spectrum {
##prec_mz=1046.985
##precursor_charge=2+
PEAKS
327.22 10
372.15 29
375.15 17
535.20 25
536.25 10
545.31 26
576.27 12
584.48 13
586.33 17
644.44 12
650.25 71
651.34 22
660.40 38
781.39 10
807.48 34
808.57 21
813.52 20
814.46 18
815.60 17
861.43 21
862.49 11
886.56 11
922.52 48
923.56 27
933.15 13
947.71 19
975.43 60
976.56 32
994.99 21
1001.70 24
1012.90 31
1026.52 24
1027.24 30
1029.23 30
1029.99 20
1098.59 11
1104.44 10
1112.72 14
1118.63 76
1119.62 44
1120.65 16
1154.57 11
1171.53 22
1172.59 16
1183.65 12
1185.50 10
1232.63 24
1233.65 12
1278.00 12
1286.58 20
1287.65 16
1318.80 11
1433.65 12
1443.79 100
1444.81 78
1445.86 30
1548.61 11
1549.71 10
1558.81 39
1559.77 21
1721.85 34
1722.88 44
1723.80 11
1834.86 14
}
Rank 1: (cam)-WQYDPNNPVDFDGLDIK
Probability correct: 0.75
Observed mass: 2091.955 Da
Labelled peaks:
375.15,y3
545.31,y5
660.40,y6
807.48,y7
922.52,y8
1118.63,y10
1232.63,y11
1443.79,y13
1558.81,y14
1721.85,y15
372.15,b2
535.20,b3
650.25,b4
861.43,b6
975.43,b7
1171.53,b9
1286.58,b10
1433.65,b11
1548.61,b12
1154.57,b9-NH3
536.25,b3 isotope
651.34,b4 isotope
808.57,y7 isotope
862.49,b6 isotope
923.56,y8 isotope
976.56,b7 isotope
1119.62,y10 isotope
1172.59,b9 isotope
1233.65,y11 isotope
1287.65,b10 isotope
1444.81,y13 isotope
1549.71,b12 isotope
1559.77,y14 isotope
1722.88,y15 isotope

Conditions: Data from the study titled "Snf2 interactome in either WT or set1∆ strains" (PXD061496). The sample was prepared from Saccharomyces cerevisiae. Sample conditions: material: Snf2-GFP affinity purification; extract: GFP nanobody pull-down, in-gel trypsin digest. Enzymatic digestion was performed using trypsin. Instrument = Orbitrap Fusion. Low-resolution MS/MS; allow 0.5 m/z on fragment masses.